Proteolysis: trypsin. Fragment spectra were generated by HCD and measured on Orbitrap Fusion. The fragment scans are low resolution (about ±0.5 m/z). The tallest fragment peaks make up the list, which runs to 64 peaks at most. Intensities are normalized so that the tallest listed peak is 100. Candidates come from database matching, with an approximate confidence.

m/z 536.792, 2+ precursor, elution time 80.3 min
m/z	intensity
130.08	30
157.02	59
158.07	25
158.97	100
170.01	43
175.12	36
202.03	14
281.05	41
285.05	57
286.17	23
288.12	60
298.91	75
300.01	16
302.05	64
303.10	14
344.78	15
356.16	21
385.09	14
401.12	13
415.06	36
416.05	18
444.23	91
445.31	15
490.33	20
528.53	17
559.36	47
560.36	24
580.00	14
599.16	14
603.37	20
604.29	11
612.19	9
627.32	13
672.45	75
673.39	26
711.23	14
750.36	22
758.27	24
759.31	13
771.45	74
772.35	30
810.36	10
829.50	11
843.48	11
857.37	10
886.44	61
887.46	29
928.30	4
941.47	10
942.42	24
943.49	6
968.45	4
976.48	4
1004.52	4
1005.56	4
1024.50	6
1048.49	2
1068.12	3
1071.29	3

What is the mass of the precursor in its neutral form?
1071.569 Da, i.e. (m/z − 1.00728) × 2.

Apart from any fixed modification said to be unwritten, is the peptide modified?
No, none.

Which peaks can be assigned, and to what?
y1+ at 175.12, y2+ at 288.12, y4+ at 444.23, y5+ at 559.36, y6+ at 672.45, y7+ at 771.45, y8+ at 886.44, b2+ at 302.05, b3+ at 401.12, y1-H2O+ at 157.02, y4+ iso1 at 445.31, y6+ iso1 at 673.39, y7+ iso1 at 772.35, y8+ iso1 at 887.46

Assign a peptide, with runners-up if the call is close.
WDVLDGVIR - secure

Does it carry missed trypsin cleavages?
Zero.

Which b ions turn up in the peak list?
b2 and b3.

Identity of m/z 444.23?
m/z 444.23 is due to y4+, that is, the last 4 residues (GVIR), charge 1+.